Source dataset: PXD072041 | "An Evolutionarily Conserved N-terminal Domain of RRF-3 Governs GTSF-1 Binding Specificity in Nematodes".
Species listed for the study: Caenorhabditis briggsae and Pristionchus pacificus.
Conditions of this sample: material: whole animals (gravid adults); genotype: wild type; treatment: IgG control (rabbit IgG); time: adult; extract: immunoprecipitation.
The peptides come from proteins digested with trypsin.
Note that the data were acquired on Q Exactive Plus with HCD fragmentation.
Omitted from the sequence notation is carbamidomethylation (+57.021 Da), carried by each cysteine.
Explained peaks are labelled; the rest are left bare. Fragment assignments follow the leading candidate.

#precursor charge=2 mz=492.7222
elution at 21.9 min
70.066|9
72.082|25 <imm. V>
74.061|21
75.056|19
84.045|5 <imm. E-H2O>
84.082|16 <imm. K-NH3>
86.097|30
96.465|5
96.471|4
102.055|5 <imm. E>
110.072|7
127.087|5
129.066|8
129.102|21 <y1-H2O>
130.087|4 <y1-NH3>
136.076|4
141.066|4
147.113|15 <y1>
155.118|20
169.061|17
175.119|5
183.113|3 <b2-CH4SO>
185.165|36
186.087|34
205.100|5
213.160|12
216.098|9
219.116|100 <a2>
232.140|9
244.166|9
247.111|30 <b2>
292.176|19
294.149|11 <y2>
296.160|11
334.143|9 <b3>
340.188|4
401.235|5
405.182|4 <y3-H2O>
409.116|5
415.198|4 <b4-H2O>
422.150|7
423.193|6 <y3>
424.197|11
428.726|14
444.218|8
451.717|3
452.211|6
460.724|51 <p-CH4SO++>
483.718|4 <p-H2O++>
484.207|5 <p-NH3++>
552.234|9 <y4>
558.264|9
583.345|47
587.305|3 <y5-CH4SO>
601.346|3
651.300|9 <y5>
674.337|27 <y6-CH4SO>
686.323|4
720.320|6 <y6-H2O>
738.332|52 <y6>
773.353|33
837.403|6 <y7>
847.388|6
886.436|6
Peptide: M[Oxidation]VSVEEM[Oxidation]K
Confidence: 0.99
Could also be: none
Mods: oxidation on M1 and oxidation on M7
Mass error: -0.5 ppm
Intensity explained: 48%
Cleavages seen: 7 of 7
Residues the ladder does not order: none